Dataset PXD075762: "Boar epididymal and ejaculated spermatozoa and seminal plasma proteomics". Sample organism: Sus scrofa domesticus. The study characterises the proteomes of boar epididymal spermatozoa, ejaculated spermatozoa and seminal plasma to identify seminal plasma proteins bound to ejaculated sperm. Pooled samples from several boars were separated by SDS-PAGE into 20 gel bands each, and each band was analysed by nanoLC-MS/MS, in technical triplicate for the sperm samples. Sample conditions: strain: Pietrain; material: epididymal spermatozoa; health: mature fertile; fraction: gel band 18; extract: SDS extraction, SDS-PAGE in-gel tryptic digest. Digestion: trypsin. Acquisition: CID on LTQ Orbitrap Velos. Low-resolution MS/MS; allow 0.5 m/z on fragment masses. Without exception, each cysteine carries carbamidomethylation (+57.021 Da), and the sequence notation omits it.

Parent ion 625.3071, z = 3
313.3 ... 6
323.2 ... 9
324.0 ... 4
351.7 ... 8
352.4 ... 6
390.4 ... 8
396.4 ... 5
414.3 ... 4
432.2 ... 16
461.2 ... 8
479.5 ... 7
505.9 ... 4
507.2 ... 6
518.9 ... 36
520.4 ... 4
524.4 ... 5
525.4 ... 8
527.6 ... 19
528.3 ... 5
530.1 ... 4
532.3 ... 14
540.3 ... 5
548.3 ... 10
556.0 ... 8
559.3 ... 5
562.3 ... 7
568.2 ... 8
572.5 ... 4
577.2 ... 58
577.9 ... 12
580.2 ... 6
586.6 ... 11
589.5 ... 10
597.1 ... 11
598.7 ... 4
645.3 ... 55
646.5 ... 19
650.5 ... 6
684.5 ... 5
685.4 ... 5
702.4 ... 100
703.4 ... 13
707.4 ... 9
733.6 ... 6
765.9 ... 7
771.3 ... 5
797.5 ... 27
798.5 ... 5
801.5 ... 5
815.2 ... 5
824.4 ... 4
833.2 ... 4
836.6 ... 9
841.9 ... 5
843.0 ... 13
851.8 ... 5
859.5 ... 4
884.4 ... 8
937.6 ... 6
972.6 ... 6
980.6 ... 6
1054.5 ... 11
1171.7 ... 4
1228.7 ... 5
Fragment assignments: 390.4 y3, 461.2 y4, 548.3 y5, 645.3 y6, 323.2 y6++, 702.4 y7, 351.7 y7++, 801.5 y8, 396.4 b4, 524.4 b5, 797.5 b7, 1228.7 b12, 843.0 y16-H2O++, 1054.5 b10-H2O, 577.2 b11-H2O++, 586.6 b11++ or y12-H2O++, 646.5 y6 M+1, 703.4 y7 M+1, 798.5 b7 M+1
Hits: {"IGPQQCISTSVGPSASQR via the M+1 peak": "uncertain", "IGPQQ(deam)CISTSVGPSASQR": "outside chance", "IGPQ(deam)QCISTSVGPSASQR": "outside chance"}
Observed mass: 1872.899 Da (M+1 peak)